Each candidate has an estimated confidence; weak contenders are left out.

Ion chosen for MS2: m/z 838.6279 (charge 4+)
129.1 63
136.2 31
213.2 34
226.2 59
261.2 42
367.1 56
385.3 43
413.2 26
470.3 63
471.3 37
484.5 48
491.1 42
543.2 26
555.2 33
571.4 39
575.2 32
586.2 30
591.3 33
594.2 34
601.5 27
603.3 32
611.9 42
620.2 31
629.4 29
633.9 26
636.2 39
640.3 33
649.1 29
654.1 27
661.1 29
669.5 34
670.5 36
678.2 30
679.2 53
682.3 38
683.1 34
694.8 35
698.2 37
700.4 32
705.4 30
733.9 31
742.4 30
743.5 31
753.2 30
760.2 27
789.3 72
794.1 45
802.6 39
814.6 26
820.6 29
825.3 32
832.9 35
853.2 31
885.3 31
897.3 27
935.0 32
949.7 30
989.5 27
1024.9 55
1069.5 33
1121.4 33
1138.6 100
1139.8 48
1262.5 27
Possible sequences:
- EREKET[+79.9663]EEEDVEM[+15.9949]EEPKPSENLQPTPR (high)
PTMs: phosphorylation on T6 and oxidation on M13; Molecular formula: C134H216N37O59PS; Theoretical neutral mass: 3350.4497 Da; Mass error: +9.8 ppm; Share of listed intensity explained: 22%; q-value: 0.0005; Protein match: Ribosome biogenesis protein SSF1 (SSF1, P38789); Taxon: Saccharomyces cerevisiae; Observed mass: 3350.482 Da; Order not shown by the fragments: E1-K4, E5-T6, E9-V11, M13-P16, P18-E20, N21-Q23, P24-R27
Peak labels: y(10) (1138.6), y(4) (470.3), y(10) iso1 (1139.8), y(19)++ (1121.4), y(7) (825.3), b(6) (853.2), b(12)-H3PO4++ (743.5), y(15)++ (885.3), y(16)++ (949.7), b(10)-H3PO4++ (629.4), prec-H3PO4++++ (814.6), b(4) (543.2), y(7)++ (413.2), y(11)++ (633.9)

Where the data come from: Material from Saccharomyces cerevisiae was analysed. Peptides were generated by digestion with trypsin. MS/MS acquired on Orbitrap Fusion Lumos. Expect fragment mass errors of up to 0.5 m/z.